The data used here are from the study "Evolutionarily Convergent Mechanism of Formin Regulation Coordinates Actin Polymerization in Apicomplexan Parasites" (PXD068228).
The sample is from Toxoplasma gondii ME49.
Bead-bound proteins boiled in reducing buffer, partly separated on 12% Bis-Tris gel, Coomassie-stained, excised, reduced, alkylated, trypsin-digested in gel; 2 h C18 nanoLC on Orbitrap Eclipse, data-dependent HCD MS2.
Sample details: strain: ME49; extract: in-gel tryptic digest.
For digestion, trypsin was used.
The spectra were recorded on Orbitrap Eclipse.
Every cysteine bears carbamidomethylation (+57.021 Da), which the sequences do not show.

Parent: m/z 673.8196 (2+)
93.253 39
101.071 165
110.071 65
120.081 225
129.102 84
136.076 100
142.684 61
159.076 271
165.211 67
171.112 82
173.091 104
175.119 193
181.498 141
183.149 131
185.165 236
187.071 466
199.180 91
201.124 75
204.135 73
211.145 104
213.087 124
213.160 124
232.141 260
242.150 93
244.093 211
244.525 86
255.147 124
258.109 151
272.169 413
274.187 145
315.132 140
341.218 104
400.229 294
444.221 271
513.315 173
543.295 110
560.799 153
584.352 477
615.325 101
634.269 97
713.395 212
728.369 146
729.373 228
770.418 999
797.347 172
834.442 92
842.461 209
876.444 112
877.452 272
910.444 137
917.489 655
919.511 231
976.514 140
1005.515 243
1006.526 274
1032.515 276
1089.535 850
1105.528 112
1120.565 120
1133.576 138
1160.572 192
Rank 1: DAAGDFGEALQPR
Match confidence: very strong, 99%
Alternatives: none in contention
Modifications: none | Intensity explained: 54% | Bonds covered: 11 of 12 | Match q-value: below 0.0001 | From protein: Trehalose-phosphatase (TGME49_297720, S8FBG9) | Protein positions: 254-266 | Measured neutral mass: 1345.625 Da
Fragment assignments:
ion	m/z
y7	770.418
y10	1089.535
y8	917.489
y5	584.352
b2	187.071
y2	272.169
y3	400.229
y9	1032.515
a2	159.076
F immonium	120.081
y6	713.395
int. AGD	244.093
y1	175.119
y11	1160.572
y4	513.315
Q immonium	101.071
b3	258.109
b4	315.132
y2-NH3	255.147
int. LQ	242.150